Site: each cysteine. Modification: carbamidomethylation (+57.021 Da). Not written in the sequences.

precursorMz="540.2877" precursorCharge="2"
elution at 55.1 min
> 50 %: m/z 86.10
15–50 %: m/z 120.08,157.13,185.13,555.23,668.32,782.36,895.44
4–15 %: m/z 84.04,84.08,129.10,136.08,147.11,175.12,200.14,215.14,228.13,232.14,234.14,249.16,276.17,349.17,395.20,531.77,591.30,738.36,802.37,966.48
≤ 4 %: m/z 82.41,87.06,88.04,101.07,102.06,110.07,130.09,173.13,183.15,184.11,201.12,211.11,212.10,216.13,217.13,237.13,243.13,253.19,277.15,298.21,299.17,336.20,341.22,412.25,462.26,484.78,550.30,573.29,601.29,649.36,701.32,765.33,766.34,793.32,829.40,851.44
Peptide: IAINICYGR
Reliability: 0.99
Next best: none
Mods: only the fixed ones
Precursor mass error: +1.4 ppm
Matched intensity: 66%
Bond coverage: 8 of 8
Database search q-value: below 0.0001
Neutral mass: 1078.561 Da
Fragment ions: 86.10 [L/I immonium], 782.36 [y6], 185.13 [b2], 157.13 [a2], 555.23 [y4], 895.44 [y7], 668.32 [y5], 136.08 [Y immonium], 966.48 [y8], 228.13 [int(IN)], 531.77 [prec-NH3^2+], 175.12 [y1], 395.20 [y3], 200.14 [int(IN-CO)], 232.14 [y2], 299.17 [int(AIN)], 765.33 [y6-NH3], 341.22 [int(INI)], 87.06 [N immonium], 412.25 [b4], 298.21 [b3]
Probably co-isolated: QTLFEIDSK [z=2] - 147.11 [y1], 234.14 [y2], 349.17 [y3], 462.26 [y4], 591.30 [y5], 738.36 [y6]

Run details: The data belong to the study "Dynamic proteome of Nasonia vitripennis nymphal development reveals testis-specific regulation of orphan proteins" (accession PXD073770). Sample organism: Nasonia vitripennis. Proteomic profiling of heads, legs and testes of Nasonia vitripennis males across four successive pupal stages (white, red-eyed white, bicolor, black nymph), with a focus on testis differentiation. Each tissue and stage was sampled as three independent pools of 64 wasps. The digestion used trypsin. Acquisition was done on Q Exactive HF.